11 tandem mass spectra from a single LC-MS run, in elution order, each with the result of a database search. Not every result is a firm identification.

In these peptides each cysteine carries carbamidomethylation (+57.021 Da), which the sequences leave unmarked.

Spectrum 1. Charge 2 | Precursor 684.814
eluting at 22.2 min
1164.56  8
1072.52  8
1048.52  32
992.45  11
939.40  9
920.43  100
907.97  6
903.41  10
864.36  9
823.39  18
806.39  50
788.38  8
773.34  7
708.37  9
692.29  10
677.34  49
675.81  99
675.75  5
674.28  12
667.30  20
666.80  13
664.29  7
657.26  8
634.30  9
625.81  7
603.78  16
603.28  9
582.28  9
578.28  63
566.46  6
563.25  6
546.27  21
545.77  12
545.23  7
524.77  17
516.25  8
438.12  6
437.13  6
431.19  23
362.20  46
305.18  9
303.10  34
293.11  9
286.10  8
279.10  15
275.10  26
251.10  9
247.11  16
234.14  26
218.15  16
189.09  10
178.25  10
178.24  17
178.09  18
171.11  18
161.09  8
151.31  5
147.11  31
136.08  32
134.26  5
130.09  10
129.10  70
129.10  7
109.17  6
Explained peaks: 920.43 = y9 | 675.81 = precursor-H2O++ | 129.10 = y1-H2O | 578.28 = y6 | 806.39 = y8 | 677.34 = y7 | 362.20 = y4 | 303.10 = b2-H2O | 1048.52 = y10 | 136.08 = imm Y | 147.11 = y1 | 431.19 = b3-H2O | 178.09 = a1 | 524.77 = y10++ | 218.15 = y2 | 674.28 = b5-H2O | 692.29 = b5 | 130.09 = y1-NH3 | 903.41 = y9-NH3 | 305.18 = y3 | 293.11 = a2 | 582.28 = y11++ | 788.38 = y8-H2O | 516.25 = y10-NH3++ | 664.29 = a5 | 545.23 = b4-H2O | 773.34 = b6-H2O
Proposed peptide: [Acetyl]-YDKNEVSEGSAK
Estimated probability: 0.90
Species: Prevotella intermedia

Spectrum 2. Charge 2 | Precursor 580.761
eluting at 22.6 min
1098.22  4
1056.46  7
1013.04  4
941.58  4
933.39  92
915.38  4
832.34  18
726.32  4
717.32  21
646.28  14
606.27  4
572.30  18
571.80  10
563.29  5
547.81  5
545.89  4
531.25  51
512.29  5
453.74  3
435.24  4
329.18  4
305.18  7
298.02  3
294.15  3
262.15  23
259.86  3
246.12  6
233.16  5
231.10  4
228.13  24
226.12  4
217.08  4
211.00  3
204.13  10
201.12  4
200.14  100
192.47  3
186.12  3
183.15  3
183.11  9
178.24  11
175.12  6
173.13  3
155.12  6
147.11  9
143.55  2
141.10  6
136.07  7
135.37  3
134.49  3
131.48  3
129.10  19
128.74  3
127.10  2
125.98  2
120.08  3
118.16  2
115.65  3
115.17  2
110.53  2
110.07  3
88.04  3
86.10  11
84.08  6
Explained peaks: 200.14 = a2 | 933.39 = y9 | 531.25 = y5 | 228.13 = b2 | 262.15 = y2 | 717.32 = y7 | 832.34 = y8 | 646.28 = y6 | 86.10 = imm L/I | 175.12 = y1 | 915.38 = y9-H2O | 329.18 = b3 | 217.08 = TD internal | 88.04 = imm D
Proposed peptide: NITDADGPDSR
Estimated probability: 0.99
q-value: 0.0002
Species: Prevotella intermedia

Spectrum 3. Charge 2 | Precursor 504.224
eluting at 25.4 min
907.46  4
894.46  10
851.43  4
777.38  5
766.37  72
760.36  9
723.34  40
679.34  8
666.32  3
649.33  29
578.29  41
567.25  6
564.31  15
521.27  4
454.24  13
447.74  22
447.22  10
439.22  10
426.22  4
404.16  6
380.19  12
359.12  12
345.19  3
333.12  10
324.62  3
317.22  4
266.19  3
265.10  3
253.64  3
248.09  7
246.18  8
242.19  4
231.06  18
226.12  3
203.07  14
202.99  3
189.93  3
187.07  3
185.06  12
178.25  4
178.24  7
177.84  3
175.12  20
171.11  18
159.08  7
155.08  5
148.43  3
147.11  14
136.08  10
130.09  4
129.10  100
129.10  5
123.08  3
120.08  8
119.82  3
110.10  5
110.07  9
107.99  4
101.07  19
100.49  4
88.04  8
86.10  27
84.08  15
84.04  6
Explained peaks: 129.10 = y1-H2O | 578.29 = y5 | 649.33 = y6 | 101.07 = imm Q | 231.06 = b2 | 84.08 = imm K-NH3 | 147.11 = y1 | 203.07 = a2 | 359.12 = b3 | 333.12 = GGW[Dioxidation] internal | 447.22 = y3-NH3 | 760.36 = y7-NH3 | 88.04 = a1 | 246.18 = y2 | 404.16 = AGGW[Dioxidation] internal | 84.04 = imm Q-NH3 | 777.38 = y7 | 521.27 = y4 | 130.09 = y1-NH3
Proposed peptide: DDQAGGW[Dioxidation]VK
Estimated probability: 0.90
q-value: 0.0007

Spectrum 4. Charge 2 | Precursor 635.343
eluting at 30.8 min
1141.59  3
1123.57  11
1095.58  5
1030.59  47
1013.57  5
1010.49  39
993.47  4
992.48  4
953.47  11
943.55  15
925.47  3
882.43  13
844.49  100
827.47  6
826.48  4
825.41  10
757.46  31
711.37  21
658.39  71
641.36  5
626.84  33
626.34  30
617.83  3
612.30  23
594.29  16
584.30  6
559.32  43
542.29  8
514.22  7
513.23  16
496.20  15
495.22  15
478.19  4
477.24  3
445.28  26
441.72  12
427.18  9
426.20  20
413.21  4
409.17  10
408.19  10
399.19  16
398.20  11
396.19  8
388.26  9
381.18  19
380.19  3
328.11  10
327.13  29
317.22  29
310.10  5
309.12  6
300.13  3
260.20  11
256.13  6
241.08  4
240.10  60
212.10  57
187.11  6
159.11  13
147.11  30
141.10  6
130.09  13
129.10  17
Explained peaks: 844.49 = y9 | 658.39 = y7 | 240.10 = b2 | 212.10 = a2 | 1030.59 = y11 | 559.32 = y6 | 1010.49 = b11 | 626.84 = precursor-H2O++ iso1 | 757.46 = y8 | 147.11 = y1 | 626.34 = precursor-H2O++ | 317.22 = y3 | 327.13 = b3 | 445.28 = y5 | 612.30 = b6 | 711.37 = b7 | 426.20 = b4 | 129.10 = y1-H2O | 594.29 = b6-H2O | 513.23 = b5 | 496.20 = b5-NH3 | 943.55 = y10 | 495.22 = b5-H2O | 882.43 = b9 | 159.11 = SV-CO internal | 130.09 = y1-NH3 | 1123.57 = b12 | 398.20 = a4 | 953.47 = b10 | 260.20 = y2 | 825.41 = b8 | 409.17 = b4-NH3 | 408.19 = b4-H2O | 388.26 = y4 | 542.29 = y6-NH3 | 827.47 = y9-NH3 | 584.30 = a6 | 309.12 = b3-H2O | 187.11 = SV internal | 310.10 = b3-NH3 | 1013.57 = y11-NH3 | 1095.58 = a12 | 641.36 = y7-NH3 | 993.47 = b11-NH3 | 992.48 = b11-H2O | 826.48 = y9-H2O | 300.13 = NGAG internal | 925.47 = a10
Proposed peptide: QE[Dehydrated]SVSVVNGAGLK
Estimated probability: 0.85
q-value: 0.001

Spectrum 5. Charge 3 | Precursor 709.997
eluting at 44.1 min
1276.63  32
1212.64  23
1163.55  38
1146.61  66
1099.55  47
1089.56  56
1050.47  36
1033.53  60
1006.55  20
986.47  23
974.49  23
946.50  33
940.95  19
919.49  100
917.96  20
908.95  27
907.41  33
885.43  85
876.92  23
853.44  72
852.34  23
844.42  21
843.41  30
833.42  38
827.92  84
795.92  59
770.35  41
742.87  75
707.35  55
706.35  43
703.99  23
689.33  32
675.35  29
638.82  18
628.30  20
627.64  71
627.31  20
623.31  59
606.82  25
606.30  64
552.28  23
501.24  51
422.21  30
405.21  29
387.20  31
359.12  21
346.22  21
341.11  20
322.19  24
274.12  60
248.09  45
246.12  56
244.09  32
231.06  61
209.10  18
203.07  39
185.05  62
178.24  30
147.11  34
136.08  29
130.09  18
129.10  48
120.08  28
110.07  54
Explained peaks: 885.43 = y16++ | 827.92 = y15++ | 742.87 = y13++ | 853.44 = y16-CH4SO++ | 231.06 = b2 | 795.92 = y15-CH4SO++ | 623.31 = y6 | 707.35 = y12++ | 110.07 = imm H | 129.10 = y1-H2O | 1099.55 = y10-CH4SO | 706.35 = y7-CH4SO | 770.35 = y7 | 203.07 = a2 | 1163.55 = y10 | 1050.47 = y9 | 147.11 = y1 | 907.41 = y8 | 1276.63 = y11 | 387.20 = y4-H2O | 843.41 = y8-CH4SO | 675.35 = y12-CH4SO++ | 405.21 = y4 | 120.08 = imm F | 606.82 = y11-CH4SO++ | 322.19 = LAH internal | 703.99 = precursor-H2O+++ | 552.28 = y5 | 876.92 = y16-NH3++ | 986.47 = y9-CH4SO | 1212.64 = y11-CH4SO | 852.34 = b8 | 359.12 = b3 | 341.11 = b3-H2O | 940.95 = y17-NH3++ | 130.09 = y1-NH3 | 638.82 = y11++
Proposed peptide: DDQDGLAHLLE[Methyl]HM[Oxidation]AFNGSK
Estimated probability: 0.90
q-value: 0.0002

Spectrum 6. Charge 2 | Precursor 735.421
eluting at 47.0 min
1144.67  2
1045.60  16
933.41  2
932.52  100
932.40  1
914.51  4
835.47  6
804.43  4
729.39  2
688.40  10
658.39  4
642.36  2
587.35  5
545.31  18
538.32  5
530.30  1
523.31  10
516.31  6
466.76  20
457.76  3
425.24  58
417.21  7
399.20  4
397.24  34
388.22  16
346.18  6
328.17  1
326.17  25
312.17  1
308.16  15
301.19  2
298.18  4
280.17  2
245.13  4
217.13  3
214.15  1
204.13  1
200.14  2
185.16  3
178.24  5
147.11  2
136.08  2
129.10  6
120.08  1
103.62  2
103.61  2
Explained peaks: 932.52 = y9 | 425.24 = b4 | 397.24 = a4 | 326.17 = b3 | 466.76 = y9++ | 545.31 = PFTAK internal | 1045.60 = y10 | 388.22 = y4 | 308.16 = b3-H2O | 523.31 = y10++ | 688.40 = y7 | 417.21 = PFTA internal | 346.18 = PFT internal | 516.31 = y5 | 835.47 = y8 | 129.10 = y1-H2O | 538.32 = b5 | 587.35 = y6 | 245.13 = PF internal | 914.51 = y9-H2O | 298.18 = a3 | 457.76 = y9-H2O++ | 217.13 = PF-CO internal | 301.19 = TAK internal | 1144.67 = y11 | 200.14 = AK internal | 147.11 = y1 | 642.36 = PFTAKP internal | 120.08 = imm F | 204.13 = y2 | 328.17 = PFT-H2O internal
Proposed peptide: [Glu->pyro-Glu]-ETIVLPFTAKPSGK
Estimated probability: 0.35
Next best: [Glu->pyro-Glu]-ETLVLPFTAKPSGK 0.35
Mass alone cannot separate the I and L versions.

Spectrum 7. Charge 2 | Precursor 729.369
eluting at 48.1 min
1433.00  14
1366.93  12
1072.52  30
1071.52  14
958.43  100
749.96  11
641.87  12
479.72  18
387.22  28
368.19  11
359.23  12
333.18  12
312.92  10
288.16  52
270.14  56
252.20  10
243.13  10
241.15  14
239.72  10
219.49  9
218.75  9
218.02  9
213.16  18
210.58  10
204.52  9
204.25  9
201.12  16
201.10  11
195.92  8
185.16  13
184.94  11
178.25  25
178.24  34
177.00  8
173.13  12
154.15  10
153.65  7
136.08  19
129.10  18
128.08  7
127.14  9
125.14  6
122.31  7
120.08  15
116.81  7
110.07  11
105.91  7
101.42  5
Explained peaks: 958.43 = y8 | 270.14 = b3-H2O | 288.16 = b3 | 387.22 = b4 | 136.08 = imm Y | 129.10 = y1-H2O | 479.72 = y8++ | 213.16 = IV internal | 201.12 = SI internal | 120.08 = imm F | 1071.52 = y9 | 185.16 = IV-CO internal | 173.13 = SI-CO internal | 359.23 = a4 | 333.18 = y3
Proposed peptide: SSIVLPMSFYADK
Estimated probability: 0.85
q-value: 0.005

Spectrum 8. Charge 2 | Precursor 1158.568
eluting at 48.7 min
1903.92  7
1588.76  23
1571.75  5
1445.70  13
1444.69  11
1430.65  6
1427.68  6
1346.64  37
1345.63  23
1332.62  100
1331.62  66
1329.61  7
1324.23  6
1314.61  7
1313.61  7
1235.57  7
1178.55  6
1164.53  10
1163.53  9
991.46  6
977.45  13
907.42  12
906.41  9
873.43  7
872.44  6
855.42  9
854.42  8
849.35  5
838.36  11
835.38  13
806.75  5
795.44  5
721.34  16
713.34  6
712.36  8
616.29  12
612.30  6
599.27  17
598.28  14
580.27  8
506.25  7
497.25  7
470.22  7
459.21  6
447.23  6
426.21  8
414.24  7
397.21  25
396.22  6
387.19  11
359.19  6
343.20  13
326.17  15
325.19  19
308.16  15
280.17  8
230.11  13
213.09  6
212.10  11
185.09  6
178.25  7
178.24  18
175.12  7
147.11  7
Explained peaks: 1332.62 = y12 iso1 | 1331.62 = y12 | 397.21 = b4-NH3 | 325.19 = b3-H2O | 599.27 = b6-NH3 | 721.34 = y6 | 326.17 = b3-NH3 | 598.28 = b6-H2O | 1445.70 = y13 iso1 | 835.38 = y7 | 230.11 = b2 | 977.45 = y9 | 343.20 = b3 | 616.29 = b6 | 387.19 = LASD internal | 212.10 = b2-H2O | 1444.69 = y13 | 1164.53 = y10 iso1 | 1163.53 = y10 | 906.41 = y8 | 426.21 = PAWA internal | 854.42 = b8-H2O | 506.25 = y4 | 414.24 = b4 | 1314.61 = y12-NH3 | 497.25 = PAWAA internal | 1313.61 = y12-H2O | 147.11 = y1 | 396.22 = b4-H2O | 459.21 = SDIE[Methyl] internal | 213.09 = b2-NH3 | 1427.68 = y13-NH3 | 872.44 = b8
Proposed peptide: QTLASDIE[Methyl]IPAWAANSQSE[Methyl]EK
Estimated probability: 0.45
Next best: QTLASDIE[Methyl]IPAWAANSQSEE[Methyl]K 0.45
Localization is not certain.

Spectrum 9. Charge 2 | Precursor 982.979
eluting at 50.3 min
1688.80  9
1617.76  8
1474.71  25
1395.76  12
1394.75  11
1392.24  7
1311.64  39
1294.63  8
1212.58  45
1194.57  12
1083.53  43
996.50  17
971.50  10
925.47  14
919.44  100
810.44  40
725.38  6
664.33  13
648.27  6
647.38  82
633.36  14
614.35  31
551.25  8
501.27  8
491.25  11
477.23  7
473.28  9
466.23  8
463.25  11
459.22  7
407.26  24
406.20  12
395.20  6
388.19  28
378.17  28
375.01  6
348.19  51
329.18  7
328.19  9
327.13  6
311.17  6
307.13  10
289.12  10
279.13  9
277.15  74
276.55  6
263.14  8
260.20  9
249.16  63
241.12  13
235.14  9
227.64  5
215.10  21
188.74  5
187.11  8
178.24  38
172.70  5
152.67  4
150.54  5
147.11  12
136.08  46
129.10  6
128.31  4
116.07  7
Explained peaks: 647.38 = y5 | 277.15 = b2 | 249.16 = a2 | 348.19 = b3 | 136.08 = imm Y | 1212.58 = y10 | 1083.53 = y9 | 810.44 = y6 | 1311.64 = y11 | 388.19 = PE[Methyl]F internal | 378.17 = AE[Methyl]Y internal | 1474.71 = y12 | 407.26 = y3 | 215.10 = AE[Methyl] internal | 996.50 = y8 | 925.47 = y7 | 241.12 = PE[Methyl] internal | 1194.57 = y10-H2O | 406.20 = E[Methyl]YV internal | 147.11 = y1 | 491.25 = b4 | 463.25 = a4 | 307.13 = E[Methyl]Y internal | 289.12 = E[Methyl]Y-H2O internal | 328.19 = LAE[Methyl] internal | 235.14 = YV-CO internal | 1688.80 = y14 | 260.20 = y2 | 279.13 = E[Methyl]Y-CO internal | 263.14 = YV internal | 501.27 = PE[Methyl]FI internal | 187.11 = AE[Methyl]-CO internal | 551.25 = YPE[Methyl]F internal | 1617.76 = y13 | 477.23 = AE[Methyl]YV internal | 129.10 = y1-H2O
Proposed peptide: YLAE[Methyl]YVESADYPE[Methyl]FIK
Estimated probability: 0.90
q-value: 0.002

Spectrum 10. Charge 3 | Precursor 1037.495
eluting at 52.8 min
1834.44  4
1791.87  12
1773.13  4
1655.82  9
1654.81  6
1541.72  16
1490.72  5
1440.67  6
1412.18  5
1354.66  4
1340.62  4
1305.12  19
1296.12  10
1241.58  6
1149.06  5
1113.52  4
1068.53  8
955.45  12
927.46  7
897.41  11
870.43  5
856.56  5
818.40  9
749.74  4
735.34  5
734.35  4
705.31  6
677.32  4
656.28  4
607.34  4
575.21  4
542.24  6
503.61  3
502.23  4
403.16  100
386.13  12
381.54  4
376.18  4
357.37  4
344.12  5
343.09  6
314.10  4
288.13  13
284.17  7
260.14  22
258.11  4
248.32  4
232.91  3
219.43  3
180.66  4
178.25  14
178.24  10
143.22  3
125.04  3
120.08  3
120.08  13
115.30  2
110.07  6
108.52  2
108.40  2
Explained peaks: 403.16 = b3 | 260.14 = a2 | 1305.12 = y22++ | 1541.72 = y13 | 120.08 = imm F | 288.13 = b2 | 1791.87 = y15 | 386.13 = b3-NH3 | 897.41 = y7 | 1296.12 = y22-H2O++ | 1655.82 = y14 iso1 | 284.17 = y2 | 110.07 = imm H | 542.24 = PTDLD internal | 1440.67 = y12 | 705.31 = PTDLDY internal | 1654.81 = y14 | 1412.18 = y24++ | 677.32 = y5 | 734.35 = y6 | 1354.66 = y23++ | 502.23 = b4
Proposed peptide: [Delta:H(2)C(2)]-NFDVPTDLDYLHITTNNTIYGTEYHK
Estimated probability: 0.35

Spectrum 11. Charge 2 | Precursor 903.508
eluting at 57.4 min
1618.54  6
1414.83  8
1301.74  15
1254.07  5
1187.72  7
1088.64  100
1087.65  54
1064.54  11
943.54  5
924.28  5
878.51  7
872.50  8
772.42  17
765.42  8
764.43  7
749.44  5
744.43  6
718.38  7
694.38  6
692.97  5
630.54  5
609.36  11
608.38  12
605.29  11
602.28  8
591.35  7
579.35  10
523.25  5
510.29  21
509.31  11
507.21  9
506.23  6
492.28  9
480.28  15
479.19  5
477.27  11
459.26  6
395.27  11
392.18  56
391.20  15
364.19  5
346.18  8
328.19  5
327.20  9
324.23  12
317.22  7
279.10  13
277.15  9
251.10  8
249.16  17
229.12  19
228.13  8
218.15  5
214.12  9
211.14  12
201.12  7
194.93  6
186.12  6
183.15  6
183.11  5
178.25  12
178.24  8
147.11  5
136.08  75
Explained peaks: 1088.64 = y10 | 136.08 = imm Y | 392.18 = b3 | 510.29 = PILAN[Deamidated] internal | 229.12 = b2 | 249.16 = YI-CO internal | 1301.74 = y12 | 391.20 = YIN internal | 480.28 = y4 | 279.10 = DY internal | 211.14 = PI internal | 324.23 = PIL internal | 609.36 = PILAN[Deamidated]V internal | 395.27 = PILA internal | 579.35 = y5 | 327.20 = INV internal | 214.12 = NV internal | 277.15 = YI internal | 602.28 = b5-NH3 | 228.13 = IN internal | 765.42 = y7 | 1414.83 = y13 | 251.10 = DY-CO internal | 878.51 = y8 | 201.12 = a2 | 718.38 = b6 | 317.22 = y3 | 1187.72 = y11 | 694.38 = y6 | 186.12 = NV-CO internal | 506.23 = DYIN internal | 183.15 = PI-CO internal | 364.19 = a3 | 147.11 = y1 | 218.15 = y2
Proposed peptide: LDYINVPILAN[Deamidated]VYVAK
Estimated probability: 0.99
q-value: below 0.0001

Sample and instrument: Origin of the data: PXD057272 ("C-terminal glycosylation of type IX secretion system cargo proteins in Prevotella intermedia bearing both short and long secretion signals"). This sample is of Prevotella intermedia ATCC 25611 = DSM 20706 origin. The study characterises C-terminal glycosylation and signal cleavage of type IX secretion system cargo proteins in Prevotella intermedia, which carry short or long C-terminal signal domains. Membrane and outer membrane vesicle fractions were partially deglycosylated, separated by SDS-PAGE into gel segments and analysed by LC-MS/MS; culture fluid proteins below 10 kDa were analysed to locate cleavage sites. Sample details: strain: ATCC 25611; medium: brain-heart infusion and tryptic soy broth with hemin, vitamin K and cysteine; time: 24 h growth. Proteins were proteolysed with trypsin. MS instrument: Orbitrap Fusion Lumos | fragmentation: HCD.